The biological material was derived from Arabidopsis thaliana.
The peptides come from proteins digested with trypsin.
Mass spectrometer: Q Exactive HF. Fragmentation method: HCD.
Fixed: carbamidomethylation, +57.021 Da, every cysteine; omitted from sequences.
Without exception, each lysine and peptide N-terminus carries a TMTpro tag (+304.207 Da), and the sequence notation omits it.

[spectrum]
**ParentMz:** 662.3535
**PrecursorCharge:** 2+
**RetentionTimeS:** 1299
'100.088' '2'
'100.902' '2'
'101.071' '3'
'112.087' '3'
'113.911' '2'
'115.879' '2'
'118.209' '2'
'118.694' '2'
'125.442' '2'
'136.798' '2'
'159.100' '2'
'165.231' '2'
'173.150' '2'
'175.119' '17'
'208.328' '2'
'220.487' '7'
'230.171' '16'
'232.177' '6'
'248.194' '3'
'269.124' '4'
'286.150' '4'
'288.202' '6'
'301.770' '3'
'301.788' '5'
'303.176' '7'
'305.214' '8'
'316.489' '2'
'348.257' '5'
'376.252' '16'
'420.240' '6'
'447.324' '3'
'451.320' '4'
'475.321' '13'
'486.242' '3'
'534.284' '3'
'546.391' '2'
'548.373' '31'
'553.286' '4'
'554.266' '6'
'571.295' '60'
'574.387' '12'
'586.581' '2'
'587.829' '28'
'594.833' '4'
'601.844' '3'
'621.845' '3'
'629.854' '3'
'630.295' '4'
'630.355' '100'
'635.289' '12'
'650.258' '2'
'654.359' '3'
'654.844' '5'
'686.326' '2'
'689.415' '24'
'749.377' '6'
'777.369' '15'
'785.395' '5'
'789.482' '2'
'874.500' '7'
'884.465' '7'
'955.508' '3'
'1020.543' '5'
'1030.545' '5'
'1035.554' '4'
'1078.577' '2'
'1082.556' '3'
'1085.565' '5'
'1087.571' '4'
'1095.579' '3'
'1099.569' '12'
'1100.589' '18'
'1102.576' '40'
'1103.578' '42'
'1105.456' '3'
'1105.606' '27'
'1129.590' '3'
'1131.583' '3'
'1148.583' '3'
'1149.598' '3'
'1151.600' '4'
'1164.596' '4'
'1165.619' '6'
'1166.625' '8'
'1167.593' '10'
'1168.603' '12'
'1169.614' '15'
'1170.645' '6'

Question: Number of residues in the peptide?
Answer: Peptide length = 9 residues.

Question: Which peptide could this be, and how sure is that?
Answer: AVVDQGM(ox)QR, probability 99%

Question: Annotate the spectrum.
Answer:
| m/z | ion |
|---|---|
| 630.355 | prec-CH4SO++ |
| 571.295 | y5-CH4SO |
| 689.415 | b4 |
| 175.119 | y1 |
| 376.252 | b1 |
| 475.321 | b2 |
| 635.289 | y5 |
| 574.387 | b3 |
| 305.214 | cleaved tag |
| 303.176 | y2 |
| 874.500 | b6 |
| 785.395 | y7-CH4SO |
| 348.257 | a1 |
| 286.150 | y2-NH3 |
| 112.087 | imm. R-NH3 |
| 1131.583 | b8-H2O |
| 447.324 | a2 |
| 1149.598 | b8 |
| 101.071 | imm. Q |
| 686.326 | y6-CH4SO |
| 546.391 | a3 |

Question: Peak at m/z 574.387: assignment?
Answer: m/z 574.387 is labelled b3, which refers to the first 3 residues (AVV), charge 1+.

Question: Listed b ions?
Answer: b1, b2, b3, b4, b6 and b8.